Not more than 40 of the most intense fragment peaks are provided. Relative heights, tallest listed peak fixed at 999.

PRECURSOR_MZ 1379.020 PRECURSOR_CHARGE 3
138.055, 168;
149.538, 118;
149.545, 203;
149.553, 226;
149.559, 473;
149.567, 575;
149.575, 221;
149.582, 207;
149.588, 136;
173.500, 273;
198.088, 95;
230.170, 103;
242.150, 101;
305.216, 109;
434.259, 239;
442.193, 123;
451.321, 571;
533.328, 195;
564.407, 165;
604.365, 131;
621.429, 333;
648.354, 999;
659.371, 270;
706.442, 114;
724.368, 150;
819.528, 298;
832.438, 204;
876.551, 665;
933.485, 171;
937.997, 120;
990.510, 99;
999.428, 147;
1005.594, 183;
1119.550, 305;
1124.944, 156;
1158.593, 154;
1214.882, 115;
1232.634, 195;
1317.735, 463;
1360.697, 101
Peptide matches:
1. (tmtpro)-EVDPSTGELQSLQMPESEGPSSLDPSQEGPTGLK(tmtpro), probability 99%
Elemental formula: C163[13C]14H286N40[15N]4O66S
Share of listed intensity explained: 61%
Bond coverage: 17 of 33
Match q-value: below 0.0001
Neutral mass: 4134.038 Da
Order not shown by the fragments: P4-S5, S11-M14, P15-D24, P25-Q27, P30-T31
Fragment matches: 648.354 b3; 876.551 y6; 451.321 y1; 1317.735 y10; 621.429 y3; 1119.550 b8; 819.528 y5; 659.371 y10 2+; 434.259 b1; 832.438 b5; 1232.634 b9; 533.328 b2; 1005.594 y7; 933.485 b6; 564.407 y2; 1158.593 y20 2+; 442.193 internal PSQE; 305.216 tag ion; 242.150 internal LQ; 1360.697 b10; 990.510 b7

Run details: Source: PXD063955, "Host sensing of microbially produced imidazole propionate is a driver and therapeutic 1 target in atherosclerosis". Biological source: Mus musculus. Digestion was done with trypsin. Precursors were fragmented using HCD; instrument: Orbitrap Fusion.